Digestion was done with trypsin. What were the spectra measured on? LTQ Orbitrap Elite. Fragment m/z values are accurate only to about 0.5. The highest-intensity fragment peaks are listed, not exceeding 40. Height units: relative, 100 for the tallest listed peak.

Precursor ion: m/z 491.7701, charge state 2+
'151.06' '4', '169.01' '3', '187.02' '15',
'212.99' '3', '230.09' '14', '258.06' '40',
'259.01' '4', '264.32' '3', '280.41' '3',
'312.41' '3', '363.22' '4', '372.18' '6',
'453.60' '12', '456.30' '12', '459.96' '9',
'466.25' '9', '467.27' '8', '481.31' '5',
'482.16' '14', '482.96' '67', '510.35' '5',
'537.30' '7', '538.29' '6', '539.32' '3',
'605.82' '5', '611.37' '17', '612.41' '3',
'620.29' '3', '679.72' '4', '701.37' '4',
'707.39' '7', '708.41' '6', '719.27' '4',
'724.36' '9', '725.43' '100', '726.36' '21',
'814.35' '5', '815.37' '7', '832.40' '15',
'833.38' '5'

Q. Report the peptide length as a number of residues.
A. 8 residues long.

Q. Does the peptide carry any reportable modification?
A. Yes. Present: oxidation on M5 and a SILAC label on K8.

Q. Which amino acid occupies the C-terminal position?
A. Lysine (K).

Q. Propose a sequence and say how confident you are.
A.
- AWNTM[Oxidation]VLK[Label:2H(4)] 0.99

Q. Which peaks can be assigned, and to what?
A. y1 = 151.06, a2 = 230.09, b2 = 258.06, y2 = 264.32, b3 = 372.18, y7++ = 456.30, precursor-H2O++ = 482.96, y4 = 510.35, y5 = 611.37, y5 iso1 = 612.41, b5 = 620.29, b6-H2O = 701.37, y6-H2O = 707.39, b6 = 719.27, y6 = 725.43, y6 iso1 = 726.36, b7-H2O = 814.35, b7-NH3 = 815.37, b7 = 832.40, b7 iso1 = 833.38

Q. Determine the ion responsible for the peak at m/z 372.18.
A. Peak m/z 372.18 -> b3: the first 3 residues (AWN), charge 1+.